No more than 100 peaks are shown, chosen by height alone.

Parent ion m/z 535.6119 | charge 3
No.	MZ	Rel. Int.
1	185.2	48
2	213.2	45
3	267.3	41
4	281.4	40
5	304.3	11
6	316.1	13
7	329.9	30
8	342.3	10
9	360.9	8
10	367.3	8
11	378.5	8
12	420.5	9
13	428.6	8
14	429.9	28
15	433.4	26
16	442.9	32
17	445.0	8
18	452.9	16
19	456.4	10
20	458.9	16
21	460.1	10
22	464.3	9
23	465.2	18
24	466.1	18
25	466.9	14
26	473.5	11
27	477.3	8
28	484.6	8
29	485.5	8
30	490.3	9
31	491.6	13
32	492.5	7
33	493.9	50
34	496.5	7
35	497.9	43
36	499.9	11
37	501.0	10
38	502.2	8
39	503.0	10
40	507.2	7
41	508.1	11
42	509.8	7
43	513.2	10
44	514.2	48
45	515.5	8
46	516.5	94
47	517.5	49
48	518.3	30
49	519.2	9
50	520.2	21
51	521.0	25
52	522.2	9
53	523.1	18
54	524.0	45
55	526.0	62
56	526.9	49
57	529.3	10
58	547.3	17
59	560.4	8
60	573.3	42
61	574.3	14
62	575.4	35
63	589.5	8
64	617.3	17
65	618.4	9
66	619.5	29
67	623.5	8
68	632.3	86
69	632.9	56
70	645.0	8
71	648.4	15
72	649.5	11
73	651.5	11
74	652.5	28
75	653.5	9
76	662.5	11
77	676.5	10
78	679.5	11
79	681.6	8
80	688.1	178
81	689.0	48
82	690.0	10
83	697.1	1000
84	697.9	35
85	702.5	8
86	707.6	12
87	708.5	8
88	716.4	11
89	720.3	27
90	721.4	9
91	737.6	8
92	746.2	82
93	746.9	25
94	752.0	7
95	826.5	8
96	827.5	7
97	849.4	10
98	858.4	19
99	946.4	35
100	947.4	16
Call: LVENYKPLTNEER
Posterior probability: 99%
Also possible: n/a
PTMs: none | Formula: C70H113N19O24 | Precursor mass error: -4.2 ppm | Intensity explained: 49% | Backbone bonds with an ion: 6 of 12 | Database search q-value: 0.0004 | Source protein: 14-3-3 protein zeta (CGI_10014966, K1P9N7) | Protein positions: 31-43 | Measured neutral mass: 1603.814 Da
What each peak is: 697.1 y11^2; 688.1 y11-18^2; 632.3 y10^2; 746.2 y12^2; 493.9 y8^2; 185.2 a2; 213.2 b2; 575.4 y9^2; 619.5 b5; 429.9 y7^2

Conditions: Sampled organism(s): Magallana gigas. Recorded for this sample: material: gill mitochondria; extract: phosphoprotein-enriched mitochondrial proteins. The peptides come from proteins digested with trypsin. The technique used to fragment the peptides was CID. Fragments were measured at unit resolution, so match them within 0.5 m/z.